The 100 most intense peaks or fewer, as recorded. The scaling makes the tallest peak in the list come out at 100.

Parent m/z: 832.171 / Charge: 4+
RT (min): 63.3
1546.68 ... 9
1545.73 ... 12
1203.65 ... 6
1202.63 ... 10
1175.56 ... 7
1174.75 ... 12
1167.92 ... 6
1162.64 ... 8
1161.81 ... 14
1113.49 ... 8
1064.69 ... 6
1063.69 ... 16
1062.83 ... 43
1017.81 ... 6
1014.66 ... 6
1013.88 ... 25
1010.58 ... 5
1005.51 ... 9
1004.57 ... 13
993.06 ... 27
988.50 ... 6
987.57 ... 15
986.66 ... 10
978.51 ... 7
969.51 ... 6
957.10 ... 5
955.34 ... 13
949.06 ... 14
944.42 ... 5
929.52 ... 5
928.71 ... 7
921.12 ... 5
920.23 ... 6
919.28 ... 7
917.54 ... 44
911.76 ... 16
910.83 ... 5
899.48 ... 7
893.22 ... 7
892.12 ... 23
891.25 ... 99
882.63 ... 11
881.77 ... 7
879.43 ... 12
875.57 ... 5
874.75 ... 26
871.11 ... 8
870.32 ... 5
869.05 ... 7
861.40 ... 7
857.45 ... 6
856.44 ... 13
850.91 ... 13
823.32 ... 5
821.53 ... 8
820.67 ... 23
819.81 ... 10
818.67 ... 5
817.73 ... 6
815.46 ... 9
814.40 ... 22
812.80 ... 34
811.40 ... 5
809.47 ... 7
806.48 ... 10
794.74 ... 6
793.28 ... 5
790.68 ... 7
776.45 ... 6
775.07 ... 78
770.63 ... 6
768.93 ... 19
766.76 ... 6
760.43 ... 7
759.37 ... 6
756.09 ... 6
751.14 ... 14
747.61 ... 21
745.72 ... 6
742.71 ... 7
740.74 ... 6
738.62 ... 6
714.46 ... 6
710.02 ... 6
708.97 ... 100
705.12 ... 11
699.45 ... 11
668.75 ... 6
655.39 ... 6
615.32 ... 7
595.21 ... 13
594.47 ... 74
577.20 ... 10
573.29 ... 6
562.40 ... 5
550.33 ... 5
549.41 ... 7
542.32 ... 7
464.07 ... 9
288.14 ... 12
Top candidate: WYNIQADLPTPMDPPLHPATGKPAVPDDLR
Confidence: 98%
Not ruled out: n/a
Chemical formula: C151H229N39O44S
Intensity explained: 55%
Cleavages seen: 13 of 29
Precursor neutral mass: 3324.655 Da
Assignments: 288.14 = y2, 464.07 = b3, 577.20 = b4, 594.47 = y17^3+, 615.32 = y5, 705.12 = b5, 708.97 = y20^3+, 714.46 = y6, 759.37 = b6-NH3, 775.07 = y22^3+, 776.45 = b6, 812.80 = y23^3+, 850.91 = y24^3+, 874.75 = y25^3+, 882.63 = y8 or y17-NH3^2+, 891.25 = y17^2+ or b7, 917.54 = y26^3+, 986.66 = b17-H2O^2+ or b8-H2O, 993.06 = y28^3+, 1004.57 = b8, 1005.51 = b8 13C, 1010.58 = y9, 1013.88 = y19^2+ or b28^3+, 1062.83 = y20^2+, 1161.81 = y22^2+, 1202.63 = b10, 1203.65 = b10 13C, 1545.73 = b13, 1546.68 = b13 13C

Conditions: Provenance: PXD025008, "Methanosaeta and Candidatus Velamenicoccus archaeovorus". Metaproteomics of a methanogenic limonene-degrading enrichment culture containing Methanosaeta and the Omnitrophica (OP3) epibiont Candidatus Velamenicoccus archaeovorus, to study its predatory metabolism. Two replicate cultures were split by differential centrifugation into three cell fractions (10kS cells, 100S aggregates, 100S cells), each separated by SDS-PAGE into 10 gel slices. Conditions of this sample: run type: fraction series; organism: Methanosaeta and Candidatus Velamenicoccus archaeovorus (enrichment culture); material: cells; medium: methanogenic medium with limonene as carbon source; fraction: gel slice 10. Peptides were generated by digestion with trypsin. Fragmentation was carried out by CID, with LTQ Orbitrap Velos as the instrument. Fragment masses are of low resolution, good to about 0.5 m/z.